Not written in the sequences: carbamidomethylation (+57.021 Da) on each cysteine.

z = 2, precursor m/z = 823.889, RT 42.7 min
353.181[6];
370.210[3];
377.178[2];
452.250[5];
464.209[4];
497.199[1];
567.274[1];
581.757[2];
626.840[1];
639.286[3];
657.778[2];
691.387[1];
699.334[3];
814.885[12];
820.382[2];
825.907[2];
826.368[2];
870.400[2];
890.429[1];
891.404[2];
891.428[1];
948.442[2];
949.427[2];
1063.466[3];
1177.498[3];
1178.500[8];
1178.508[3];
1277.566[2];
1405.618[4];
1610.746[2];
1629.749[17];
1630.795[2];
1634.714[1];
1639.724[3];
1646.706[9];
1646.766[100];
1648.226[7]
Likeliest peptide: QLGAVDN(deam)GAGGEISSDR
Confidence in the match: 99%
Alternatives: none close
Molecular formula: C65H107N21O29 | Theoretical neutral mass: 1645.7544 Da | Matched intensity: 71% | Neutral mass: 1645.763 Da | Stretches of unproven order: Q1-L2, G3-A4, G10-I13, S15-R17
Marked peaks: y3 377.178, y4 464.209, y8 820.382, y9 891.428, y10 948.442, y11 1063.466, y12 1178.500, y13 1277.566, y13²⁺ 639.286, y15 1405.618, b4 370.210, b7 699.334, b4-NH3 353.181, b5-NH3 452.250, b6-NH3 567.274, precursor-H2O²⁺ 814.885, precursor 1646.766

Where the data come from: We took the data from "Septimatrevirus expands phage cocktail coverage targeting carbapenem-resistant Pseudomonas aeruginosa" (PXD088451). Enzyme used for proteolysis: trypsin. Run on timsTOF HT.